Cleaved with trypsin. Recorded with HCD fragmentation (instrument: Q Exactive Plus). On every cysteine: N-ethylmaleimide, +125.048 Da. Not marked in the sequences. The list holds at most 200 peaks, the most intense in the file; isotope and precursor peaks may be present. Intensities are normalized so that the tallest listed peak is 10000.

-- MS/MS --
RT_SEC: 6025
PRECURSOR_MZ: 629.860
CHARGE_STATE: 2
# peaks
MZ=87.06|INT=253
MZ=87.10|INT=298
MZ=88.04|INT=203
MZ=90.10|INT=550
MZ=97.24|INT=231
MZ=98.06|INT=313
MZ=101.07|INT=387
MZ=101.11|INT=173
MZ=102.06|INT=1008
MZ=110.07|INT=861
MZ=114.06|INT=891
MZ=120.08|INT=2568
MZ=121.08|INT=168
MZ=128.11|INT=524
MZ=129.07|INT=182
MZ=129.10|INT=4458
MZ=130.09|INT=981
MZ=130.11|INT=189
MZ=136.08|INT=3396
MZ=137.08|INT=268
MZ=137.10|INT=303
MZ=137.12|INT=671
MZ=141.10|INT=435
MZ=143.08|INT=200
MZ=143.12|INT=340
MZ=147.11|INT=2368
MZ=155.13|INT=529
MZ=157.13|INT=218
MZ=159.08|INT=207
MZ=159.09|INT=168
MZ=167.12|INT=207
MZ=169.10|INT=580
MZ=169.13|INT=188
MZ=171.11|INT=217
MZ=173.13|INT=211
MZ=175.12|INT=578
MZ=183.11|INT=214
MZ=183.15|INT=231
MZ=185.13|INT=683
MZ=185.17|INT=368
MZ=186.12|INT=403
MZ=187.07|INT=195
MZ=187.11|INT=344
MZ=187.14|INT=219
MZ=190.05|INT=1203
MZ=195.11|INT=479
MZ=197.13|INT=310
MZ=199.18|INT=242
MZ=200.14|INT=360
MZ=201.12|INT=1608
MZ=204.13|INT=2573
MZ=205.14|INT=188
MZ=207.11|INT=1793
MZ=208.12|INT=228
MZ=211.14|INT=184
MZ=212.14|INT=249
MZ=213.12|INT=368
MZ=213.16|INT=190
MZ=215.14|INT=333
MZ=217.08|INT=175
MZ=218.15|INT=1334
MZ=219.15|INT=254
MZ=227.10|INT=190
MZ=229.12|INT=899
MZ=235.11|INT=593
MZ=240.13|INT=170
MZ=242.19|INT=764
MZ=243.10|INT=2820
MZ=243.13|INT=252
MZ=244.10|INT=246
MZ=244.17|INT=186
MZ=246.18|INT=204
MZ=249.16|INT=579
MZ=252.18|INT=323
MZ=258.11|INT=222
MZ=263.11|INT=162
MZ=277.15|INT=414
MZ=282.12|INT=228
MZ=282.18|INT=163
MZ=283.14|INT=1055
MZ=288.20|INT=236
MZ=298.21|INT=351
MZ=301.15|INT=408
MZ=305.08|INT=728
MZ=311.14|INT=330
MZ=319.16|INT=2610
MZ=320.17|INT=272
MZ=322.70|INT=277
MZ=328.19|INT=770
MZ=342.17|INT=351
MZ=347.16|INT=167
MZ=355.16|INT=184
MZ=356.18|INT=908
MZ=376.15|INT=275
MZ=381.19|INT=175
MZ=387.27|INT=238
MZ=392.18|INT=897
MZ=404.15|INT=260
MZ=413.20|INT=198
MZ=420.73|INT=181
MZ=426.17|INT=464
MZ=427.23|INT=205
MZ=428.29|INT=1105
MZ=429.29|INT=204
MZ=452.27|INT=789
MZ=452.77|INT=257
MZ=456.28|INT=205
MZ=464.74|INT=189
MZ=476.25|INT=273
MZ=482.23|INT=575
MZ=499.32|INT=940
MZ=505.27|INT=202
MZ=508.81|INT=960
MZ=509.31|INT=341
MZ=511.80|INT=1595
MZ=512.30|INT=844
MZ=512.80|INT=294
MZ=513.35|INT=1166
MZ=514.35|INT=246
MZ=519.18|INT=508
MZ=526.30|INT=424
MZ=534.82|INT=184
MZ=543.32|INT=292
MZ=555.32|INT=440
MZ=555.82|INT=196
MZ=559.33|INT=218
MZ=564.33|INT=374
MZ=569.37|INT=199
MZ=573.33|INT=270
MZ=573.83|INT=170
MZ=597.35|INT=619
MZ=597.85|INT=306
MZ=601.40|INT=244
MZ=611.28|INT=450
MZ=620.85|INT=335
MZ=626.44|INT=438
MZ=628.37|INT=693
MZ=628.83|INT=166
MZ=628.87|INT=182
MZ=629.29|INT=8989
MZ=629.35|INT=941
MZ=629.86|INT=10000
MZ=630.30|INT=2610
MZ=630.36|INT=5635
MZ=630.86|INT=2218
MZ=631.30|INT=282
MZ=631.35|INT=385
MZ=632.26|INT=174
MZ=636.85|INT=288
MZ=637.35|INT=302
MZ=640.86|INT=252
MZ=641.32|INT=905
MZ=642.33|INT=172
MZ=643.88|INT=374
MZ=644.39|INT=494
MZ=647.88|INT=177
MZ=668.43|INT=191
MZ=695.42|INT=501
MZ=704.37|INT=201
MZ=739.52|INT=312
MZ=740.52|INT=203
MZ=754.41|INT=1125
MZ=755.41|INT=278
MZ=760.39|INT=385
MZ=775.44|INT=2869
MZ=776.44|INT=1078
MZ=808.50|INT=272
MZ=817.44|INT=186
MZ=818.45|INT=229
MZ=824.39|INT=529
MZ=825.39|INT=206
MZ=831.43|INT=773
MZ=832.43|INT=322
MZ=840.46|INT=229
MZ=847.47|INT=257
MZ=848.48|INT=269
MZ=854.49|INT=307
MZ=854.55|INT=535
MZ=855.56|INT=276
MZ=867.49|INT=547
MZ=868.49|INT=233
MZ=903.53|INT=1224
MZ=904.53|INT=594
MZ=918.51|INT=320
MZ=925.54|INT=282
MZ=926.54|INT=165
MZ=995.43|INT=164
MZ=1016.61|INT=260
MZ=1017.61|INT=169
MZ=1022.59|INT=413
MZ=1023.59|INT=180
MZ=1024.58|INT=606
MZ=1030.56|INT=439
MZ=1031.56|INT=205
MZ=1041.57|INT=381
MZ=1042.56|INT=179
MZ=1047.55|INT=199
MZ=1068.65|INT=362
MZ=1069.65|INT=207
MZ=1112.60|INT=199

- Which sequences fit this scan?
  (ac)-AELKFEAPLAK - firm

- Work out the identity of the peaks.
  147.11	y1
218.15	y2
428.29	y4
499.32	y5
775.44	y7
903.53	y8
452.27	y8^2
1016.61	y9
508.81	y9^2
573.33	y10^2
114.06	b1
243.10	b2
356.18	b3
760.39	b6
831.43	b7
464.74	b8^2
1041.57	b9
1112.60	b10
129.10	y1-H2O
130.09	y1-NH3
200.14	y2-H2O
201.12	y2-NH3
564.33	y10-H2O^2
328.19	a3
620.85	p-H2O^2
629.86	p^2
282.18	int(APL)
476.25	int(KFEA)
101.11	imm K
102.06	imm E
120.08	imm F
121.08	imm F M+1
130.11	y1-H2O M+1
244.10	b2 M+1
429.29	y4 M+1
452.77	y8^2 M+1
509.31	y9^2 M+1
573.83	y10^2 M+1
630.36	p^2 M+1
630.86	p^2 M+2
776.44	y7 M+1
832.43	b7 M+1
904.53	y8 M+1
1017.61	y9 M+1
1042.56	b9 M+1

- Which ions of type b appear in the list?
  b1, b2, b3, b6, b7, b8, b9 and b10.

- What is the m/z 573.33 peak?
  mz=573.33; ion=y10^2; description=the last 10 residues (ELKFEAPLAK), charge 2+

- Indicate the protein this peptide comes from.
  LD08195p (Unc-76, Q9W525), residues 9 to 19.